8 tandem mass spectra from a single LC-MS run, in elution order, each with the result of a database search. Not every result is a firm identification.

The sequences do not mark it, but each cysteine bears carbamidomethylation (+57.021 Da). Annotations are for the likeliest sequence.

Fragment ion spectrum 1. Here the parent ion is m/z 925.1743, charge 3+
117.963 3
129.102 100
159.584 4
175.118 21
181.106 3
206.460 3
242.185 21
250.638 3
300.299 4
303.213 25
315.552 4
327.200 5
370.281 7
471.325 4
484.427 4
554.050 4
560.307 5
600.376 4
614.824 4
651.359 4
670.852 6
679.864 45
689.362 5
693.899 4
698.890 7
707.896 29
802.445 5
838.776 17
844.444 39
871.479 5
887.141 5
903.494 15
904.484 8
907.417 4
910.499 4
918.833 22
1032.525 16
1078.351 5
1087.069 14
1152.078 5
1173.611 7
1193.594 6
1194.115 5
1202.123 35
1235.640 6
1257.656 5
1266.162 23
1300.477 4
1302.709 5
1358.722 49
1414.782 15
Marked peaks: 175.118 = y1, 242.185 = b2, 303.213 = y2, 327.200 = internal PTK, 370.281 = b3, 471.325 = b4, 560.307 = y4, 600.376 = b5, 651.359 = b11^2+, 670.852 = y11-H2O^2+, 679.864 = y11^2+, 689.362 = y5, 698.890 = b12-H2O^2+, 707.896 = b12^2+, 802.445 = y6, 844.444 = y21^3+, 887.141 = y22^3+, 903.494 = y7, 918.833 = precursor-H2O^3+, 1032.525 = y8, 1087.069 = y18^2+, 1193.594 = y20-NH3^2+, 1202.123 = y20^2+, 1235.640 = b21^2+, 1257.656 = y21-NH3^2+, 1266.162 = y21^2+, 1358.722 = y11, 1414.782 = b12
Best hit: LKKTETQEKNTLPTKETIEQEKR selected as M+1 [90%]
Modifications: none; Share of listed intensity explained: 68%; Organism: Homo sapiens

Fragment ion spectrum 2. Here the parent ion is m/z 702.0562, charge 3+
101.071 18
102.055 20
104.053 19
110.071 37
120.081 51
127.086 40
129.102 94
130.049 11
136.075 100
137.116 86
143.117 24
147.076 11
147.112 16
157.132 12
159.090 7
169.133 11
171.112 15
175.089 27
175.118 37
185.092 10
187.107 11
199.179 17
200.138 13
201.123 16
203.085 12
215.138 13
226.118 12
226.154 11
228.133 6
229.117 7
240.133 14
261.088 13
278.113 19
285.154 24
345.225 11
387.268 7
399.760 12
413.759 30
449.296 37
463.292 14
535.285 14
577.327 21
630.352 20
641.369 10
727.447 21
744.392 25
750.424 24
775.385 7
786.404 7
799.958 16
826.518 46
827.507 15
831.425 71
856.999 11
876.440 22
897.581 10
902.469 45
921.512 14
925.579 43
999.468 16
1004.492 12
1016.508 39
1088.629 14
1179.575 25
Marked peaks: 102.055 = imm. E, 136.075 = imm. Y, 175.118 = y1, 387.268 = y3, 413.759 = b7^2+, 463.292 = b8^2+, 630.352 = y5, 727.447 = b6, 744.392 = y6, 786.404 = b14-NH3^2+, 826.518 = b7, 831.425 = y7, 897.581 = a8, 902.469 = y8, 925.579 = b8, 999.468 = y9-NH3, 1016.508 = y9, 1088.629 = b9, 1179.575 = y10
Best hit: KTRIIDVVYNASNNELVR [99%]
Modifications: none; Share of listed intensity explained: 39%; Organism: Homo sapiens

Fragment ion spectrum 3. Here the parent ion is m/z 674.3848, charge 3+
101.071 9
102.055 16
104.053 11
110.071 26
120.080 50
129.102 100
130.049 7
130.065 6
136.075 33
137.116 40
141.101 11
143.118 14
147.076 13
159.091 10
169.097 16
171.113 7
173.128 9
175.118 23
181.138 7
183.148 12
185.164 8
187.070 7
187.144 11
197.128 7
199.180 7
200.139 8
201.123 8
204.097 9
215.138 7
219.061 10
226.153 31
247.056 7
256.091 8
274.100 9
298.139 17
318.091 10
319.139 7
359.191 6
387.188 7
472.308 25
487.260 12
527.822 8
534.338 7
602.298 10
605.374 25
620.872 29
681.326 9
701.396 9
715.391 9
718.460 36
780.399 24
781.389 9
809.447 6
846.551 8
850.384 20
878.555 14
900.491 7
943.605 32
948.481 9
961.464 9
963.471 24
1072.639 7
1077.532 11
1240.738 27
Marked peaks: 102.055 = imm. E, 120.080 = b3-H2O^2+, 136.075 = imm. Y, 175.118 = y1, 200.139 = b2, 298.139 = internal PAE, 319.139 = internal GNF, 472.308 = y8^2+, 527.822 = y9-H2O^2+, 534.338 = y4, 605.374 = y5, 620.872 = y11^2+, 681.326 = b6, 718.460 = y6, 780.399 = b7, 846.551 = y7, 943.605 = y8, 948.481 = b9, 1072.639 = y9, 1077.532 = b10, 1240.738 = y11
Best hit: KAGNFYVPAEPKLAFVIR selected as M+1 [90%]
Modifications: none; Share of listed intensity explained: 41%; Organism: Homo sapiens

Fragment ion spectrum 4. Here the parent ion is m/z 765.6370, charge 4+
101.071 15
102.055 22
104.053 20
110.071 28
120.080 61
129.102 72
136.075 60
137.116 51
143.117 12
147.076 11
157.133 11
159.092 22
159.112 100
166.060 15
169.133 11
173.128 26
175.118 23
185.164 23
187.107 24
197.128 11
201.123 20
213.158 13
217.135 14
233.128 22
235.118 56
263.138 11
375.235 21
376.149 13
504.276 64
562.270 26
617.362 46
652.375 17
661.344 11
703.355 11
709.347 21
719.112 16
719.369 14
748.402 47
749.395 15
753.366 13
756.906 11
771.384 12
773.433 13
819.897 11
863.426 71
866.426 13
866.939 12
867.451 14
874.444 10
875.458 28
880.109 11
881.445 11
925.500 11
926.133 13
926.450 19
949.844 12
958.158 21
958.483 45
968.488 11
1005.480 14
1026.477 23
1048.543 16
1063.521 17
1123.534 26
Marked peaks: 102.055 = imm. E, 104.053 = imm. M, 110.071 = imm. H, 120.080 = imm. F, 136.075 = imm. Y, 159.112 = a2, 169.133 = internal VP-CO, 173.128 = internal SI-CO, 175.118 = y1, 187.107 = b2, 197.128 = internal VP, 201.123 = internal SI, 235.118 = internal PH, 375.235 = y3, 376.149 = internal PYD, 504.276 = y4, 562.270 = y9^2+, 617.362 = y5, 719.112 = y23^4+, 719.369 = y23^4+ M+1, 748.402 = y6, 771.384 = b19^3+, 773.433 = b7-H2O, 863.426 = y7, 925.500 = b15^2+, 926.133 = y22^3+, 958.483 = y23^3+, 1026.477 = y8, 1123.534 = y9
Best hit: SVPHLQ(deam)KVFDRYKSYSPYDMLESIR [45%] or SVPHLQKVFDRYKSYSPYDMLESIR selected as M+1 [40%]
Either deamidation, or the instrument picked a heavier isotope.

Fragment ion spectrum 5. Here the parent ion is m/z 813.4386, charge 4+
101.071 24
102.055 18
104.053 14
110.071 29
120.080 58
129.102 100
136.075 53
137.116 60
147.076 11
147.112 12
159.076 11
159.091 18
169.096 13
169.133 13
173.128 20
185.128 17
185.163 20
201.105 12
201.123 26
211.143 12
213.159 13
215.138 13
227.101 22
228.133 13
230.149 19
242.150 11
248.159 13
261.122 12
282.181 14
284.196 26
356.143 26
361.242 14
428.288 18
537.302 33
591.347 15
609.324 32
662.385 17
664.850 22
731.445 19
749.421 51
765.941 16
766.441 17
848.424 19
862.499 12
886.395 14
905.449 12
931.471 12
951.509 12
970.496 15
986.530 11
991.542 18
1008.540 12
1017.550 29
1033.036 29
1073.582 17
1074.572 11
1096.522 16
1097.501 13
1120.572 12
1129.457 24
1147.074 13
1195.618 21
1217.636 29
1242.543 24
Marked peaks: 101.071 = imm. Q, 102.055 = imm. E, 104.053 = imm. M, 120.080 = imm. F, 129.102 = y1-H2O, 136.075 = imm. Y, 147.112 = y1, 228.133 = internal IGG, 230.149 = b2, 248.159 = y2, 356.143 = internal PEE, 361.242 = y3, 537.302 = b9^2+, 591.347 = y5, 609.324 = y11^2+, 662.385 = y6, 731.445 = b6, 749.421 = y7, 862.499 = y8, 991.542 = y9, 1008.540 = b19-H2O^2+, 1017.550 = b19^2+, 1033.036 = y20^2+, 1073.582 = b9, 1120.572 = y10, 1147.074 = y22^2+, 1217.636 = y11
Best hit: KTKPYIQVDIGGGQTKTFAPEEISAMVLTK [99%]
Modifications: none; Share of listed intensity explained: 52%; Organism: Homo sapiens

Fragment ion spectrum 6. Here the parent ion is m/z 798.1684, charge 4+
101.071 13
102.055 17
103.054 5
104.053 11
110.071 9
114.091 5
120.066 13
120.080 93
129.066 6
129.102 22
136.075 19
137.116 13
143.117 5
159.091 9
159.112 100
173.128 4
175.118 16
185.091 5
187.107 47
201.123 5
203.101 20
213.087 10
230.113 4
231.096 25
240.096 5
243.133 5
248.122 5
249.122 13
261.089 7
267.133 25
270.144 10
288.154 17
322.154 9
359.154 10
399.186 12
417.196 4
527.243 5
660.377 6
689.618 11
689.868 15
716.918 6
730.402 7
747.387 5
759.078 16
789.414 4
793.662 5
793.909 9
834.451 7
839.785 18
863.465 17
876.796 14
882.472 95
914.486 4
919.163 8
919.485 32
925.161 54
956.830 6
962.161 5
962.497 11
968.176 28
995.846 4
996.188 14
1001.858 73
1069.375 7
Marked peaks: 101.071 = imm. Q, 102.055 = imm. E, 129.066 = internal GA, 136.075 = imm. Y, 159.112 = a2, 173.128 = internal VT-CO, 175.118 = y1, 187.107 = b2, 201.123 = internal VT, 203.101 = internal TE-CO, 213.087 = internal TE-H2O, 231.096 = internal TE, 243.133 = internal EL, 270.144 = b3-H2O, 288.154 = b3, 359.154 = internal TEQ, 399.186 = b4-H2O, 417.196 = b4, 527.243 = b5-H2O, 660.377 = y12^2+, 716.918 = y13^2+, 759.078 = y20^3+, 793.662 = precursor-H2O^4+, 793.909 = precursor-NH3^4+, 839.785 = y22^3+, 863.465 = y23^3+, 882.472 = y24^3+, 925.161 = y25^3+, 968.176 = y26^3+, 1001.858 = y27^3+
Best hit: SVTEQGAELSNEERNLLSVAYKNVVGARR [90%]
Modifications: none; Share of listed intensity explained: 62%; Organism: Homo sapiens

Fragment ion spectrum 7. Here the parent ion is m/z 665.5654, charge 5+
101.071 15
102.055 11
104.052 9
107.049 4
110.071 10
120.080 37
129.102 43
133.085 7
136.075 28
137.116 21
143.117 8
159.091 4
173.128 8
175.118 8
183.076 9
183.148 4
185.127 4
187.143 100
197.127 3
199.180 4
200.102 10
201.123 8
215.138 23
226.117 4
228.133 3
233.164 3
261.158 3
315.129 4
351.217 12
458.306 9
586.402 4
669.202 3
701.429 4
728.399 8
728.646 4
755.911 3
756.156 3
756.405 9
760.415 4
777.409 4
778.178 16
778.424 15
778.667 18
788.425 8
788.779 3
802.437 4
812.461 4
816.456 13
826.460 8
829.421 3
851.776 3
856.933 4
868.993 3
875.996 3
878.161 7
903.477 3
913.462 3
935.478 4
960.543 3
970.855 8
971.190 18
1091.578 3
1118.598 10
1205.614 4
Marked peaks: 101.071 = imm. Q, 102.055 = imm. E, 120.080 = imm. F, 136.075 = imm. Y, 173.128 = internal IS-CO, 175.118 = y1, 185.127 = internal IA, 187.143 = a2, 197.127 = b2-H2O, 200.102 = internal AQ, 201.123 = internal IS, 215.138 = b2, 233.164 = internal LF-CO, 261.158 = internal LF, 315.129 = internal AQD, 351.217 = y6^2+, 458.306 = y4, 586.402 = y5, 701.429 = y6, 816.456 = y7, 878.161 = y24^3+, 913.462 = b25^3+, 960.543 = y17^2+, 970.855 = y26^3+, 971.190 = y26^3+ M+1
Best hit: TIAQDYGVLKADEGISFRGLFIIDDKGILR [90%]
Modifications: none; Share of listed intensity explained: 55%; Organism: Homo sapiens

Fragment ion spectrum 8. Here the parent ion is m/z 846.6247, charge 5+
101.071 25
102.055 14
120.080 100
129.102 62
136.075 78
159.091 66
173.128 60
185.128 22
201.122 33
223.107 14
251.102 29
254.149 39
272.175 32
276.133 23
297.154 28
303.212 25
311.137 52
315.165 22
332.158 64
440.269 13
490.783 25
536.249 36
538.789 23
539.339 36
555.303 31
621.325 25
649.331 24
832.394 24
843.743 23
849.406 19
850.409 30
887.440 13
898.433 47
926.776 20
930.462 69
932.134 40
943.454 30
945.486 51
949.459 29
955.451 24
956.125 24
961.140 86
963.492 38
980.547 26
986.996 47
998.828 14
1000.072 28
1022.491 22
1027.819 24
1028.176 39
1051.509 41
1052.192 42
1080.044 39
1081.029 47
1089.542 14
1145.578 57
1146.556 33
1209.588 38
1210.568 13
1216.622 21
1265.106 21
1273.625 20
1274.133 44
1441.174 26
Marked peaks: 101.071 = imm. Q, 102.055 = imm. E, 120.080 = imm. F, 129.102 = y1-H2O, 136.075 = imm. Y, 159.091 = imm. W, 173.128 = internal SI-CO, 185.128 = internal LA, 201.122 = internal SI, 223.107 = a2, 251.102 = b2, 276.133 = internal FQ, 303.212 = y2, 315.165 = internal IGGS, 332.158 = b3-H2O, 440.269 = y3, 490.783 = y9^2+, 536.249 = b4, 539.339 = y4, 555.303 = y10^2+, 649.331 = b5, 832.394 = b8-H2O, 849.406 = y21^3+, 850.409 = b8, 898.433 = y22^3+, 930.462 = y16^2+, 932.134 = y23^3+, 945.486 = b9-H2O, 961.140 = y24^3+, 963.492 = b9, 980.547 = y9, 986.996 = y17^2+, 998.828 = y25^3+, 1051.509 = y27^3+, 1080.044 = y18^2+, 1145.578 = y19^2+, 1209.588 = y20^2+, 1216.622 = b12-H2O, 1265.106 = y21-NH3^2+, 1273.625 = y21^2+, 1274.133 = y21^2+ M+1, 1441.174 = y24^2+
Best hit: YSVWIGGSILASLSTFQQMWISKQEYDESGPSIVHRK selected as M+1 [85%] or YSVWIGGSILASLSTFQ(deam)QMWISKQEYDESGPSIVHRK [5%]
Either deamidation, or the instrument picked a heavier isotope.
Modifications: none; Share of listed intensity explained: 72%

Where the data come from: The sample comes from Homo sapiens. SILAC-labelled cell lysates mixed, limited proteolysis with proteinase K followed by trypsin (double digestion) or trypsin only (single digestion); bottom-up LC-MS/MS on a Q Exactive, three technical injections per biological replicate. Sample details: material: cell lysate; method: SILAC, Q Exactive; silac pair: MCF-10A vs MCF-7. Enzyme: trypsin. Method used for fragmentation: HCD.